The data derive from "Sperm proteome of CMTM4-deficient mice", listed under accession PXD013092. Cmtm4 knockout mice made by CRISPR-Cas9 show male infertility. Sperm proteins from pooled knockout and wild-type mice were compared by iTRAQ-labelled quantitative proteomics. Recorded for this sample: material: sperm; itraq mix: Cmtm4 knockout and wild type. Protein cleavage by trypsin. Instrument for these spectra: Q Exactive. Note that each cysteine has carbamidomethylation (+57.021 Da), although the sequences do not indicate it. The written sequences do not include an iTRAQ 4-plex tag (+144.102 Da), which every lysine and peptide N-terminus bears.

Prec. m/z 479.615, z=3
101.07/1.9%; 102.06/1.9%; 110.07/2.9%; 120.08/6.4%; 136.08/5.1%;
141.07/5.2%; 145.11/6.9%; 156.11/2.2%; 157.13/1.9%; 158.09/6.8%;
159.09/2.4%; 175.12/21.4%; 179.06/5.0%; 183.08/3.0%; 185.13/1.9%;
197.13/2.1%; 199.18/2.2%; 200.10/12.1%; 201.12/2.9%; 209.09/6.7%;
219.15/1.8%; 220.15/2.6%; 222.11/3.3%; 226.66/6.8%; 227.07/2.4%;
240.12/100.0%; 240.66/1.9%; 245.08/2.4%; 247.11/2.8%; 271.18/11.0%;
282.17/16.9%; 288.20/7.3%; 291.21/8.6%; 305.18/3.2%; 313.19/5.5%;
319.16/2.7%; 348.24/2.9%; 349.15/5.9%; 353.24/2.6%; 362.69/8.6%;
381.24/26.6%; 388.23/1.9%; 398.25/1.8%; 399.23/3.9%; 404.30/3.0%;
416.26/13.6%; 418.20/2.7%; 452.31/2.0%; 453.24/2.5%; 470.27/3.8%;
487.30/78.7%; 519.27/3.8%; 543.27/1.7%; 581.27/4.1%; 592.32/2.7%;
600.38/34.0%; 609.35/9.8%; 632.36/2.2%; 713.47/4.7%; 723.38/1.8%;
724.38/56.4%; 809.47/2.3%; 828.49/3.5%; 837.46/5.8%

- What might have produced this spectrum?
  HVVEDLIAQIR
How sure: very high, 99%

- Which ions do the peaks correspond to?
  - 175.12: y1
- 288.20: y2
- 416.26: y3
- 487.30: y4
- 600.38: y5
- 713.47: y6
- 828.49: y7
- 282.17: b1
- 381.24: b2
- 240.66: b3^2+
- 609.35: b4
- 305.18: b4^2+
- 724.38: b5
- 362.69: b5^2+
- 837.46: b6
- 158.09: y1-NH3
- 271.18: y2-NH3
- 398.25: y3-H2O
- 399.23: y3-NH3
- 470.27: y4-NH3
- 353.24: a2
- 452.31: a3
- 809.47: a6
- 157.13: int IA-CO
- 185.13: int IA
- 200.10: int AQ
- 227.07: int ED-H2O
- 245.08: int ED
- 313.19: int IAQ
- 101.07: Imm-Q
- 102.06: Imm-E
- 110.07: Imm-H
- 145.11: intact tag

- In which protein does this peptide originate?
  Neprilysin (Mme, Q61391), residues 438 to 448.

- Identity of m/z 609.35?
  The annotation at m/z 609.35 is b4, which stands for the first 4 residues (HVVE), charge 1+.

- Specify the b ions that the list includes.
  b1, b2, b3, b4, b5 and b6.

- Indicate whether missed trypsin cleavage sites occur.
  Zero.